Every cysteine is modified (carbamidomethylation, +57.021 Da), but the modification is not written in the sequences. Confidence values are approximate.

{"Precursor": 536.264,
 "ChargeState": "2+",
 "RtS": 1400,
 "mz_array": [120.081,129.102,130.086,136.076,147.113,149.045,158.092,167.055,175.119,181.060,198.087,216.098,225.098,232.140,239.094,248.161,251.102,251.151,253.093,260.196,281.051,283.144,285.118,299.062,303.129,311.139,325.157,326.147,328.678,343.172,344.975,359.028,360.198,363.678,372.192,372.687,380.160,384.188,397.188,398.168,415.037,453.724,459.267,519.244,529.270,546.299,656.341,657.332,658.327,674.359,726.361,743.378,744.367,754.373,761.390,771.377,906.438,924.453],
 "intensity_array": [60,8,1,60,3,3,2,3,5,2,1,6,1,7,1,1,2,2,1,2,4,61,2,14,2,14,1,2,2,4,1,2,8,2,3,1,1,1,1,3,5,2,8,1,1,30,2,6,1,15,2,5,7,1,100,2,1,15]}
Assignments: 175.12 = y(1), 232.14 = y(2), 360.20 = y(3), 459.27 = y(4), 546.30 = y(5), 674.36 = y(6), 761.39 = y(7), 924.45 = y(8), 311.14 = b(2), 398.17 = b(3), 158.09 = y(1)-NH3, 343.17 = y(3)-NH3, 529.27 = y(5)-NH3, 656.34 = y(6)-H2O, 657.33 = y(6)-NH3, 328.68 = y(6)-H2O^2, 743.38 = y(7)-H2O, 744.37 = y(7)-NH3, 372.19 = y(7)-H2O^2, 372.69 = y(7)-NH3^2, 906.44 = y(8)-H2O, 453.72 = y(8)-H2O^2, 380.16 = b(3)-H2O, 283.14 = a(2), 198.09 = internal-SQ-H2O, 216.10 = internal-SQ, 251.10 = internal-YS, 285.12 = internal-SQS-H2O, 303.13 = internal-SQS, 120.08 = immonium F, 136.08 = immonium Y
Peptide call: FYSQSVQGR
Certainty: 99%
PTMs: none; Theoretical neutral mass: 1070.5145 Da; Intensity explained: 86%; Bonds covered: 8 of 8; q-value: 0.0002; Measured neutral mass: 1070.513 Da

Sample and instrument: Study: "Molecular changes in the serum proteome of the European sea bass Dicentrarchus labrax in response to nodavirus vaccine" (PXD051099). In terms of species, the sample is from Dicentrarchus labrax. Sample conditions: material: blood serum. Digestion: trypsin. MS/MS acquired on Orbitrap Exploris 480.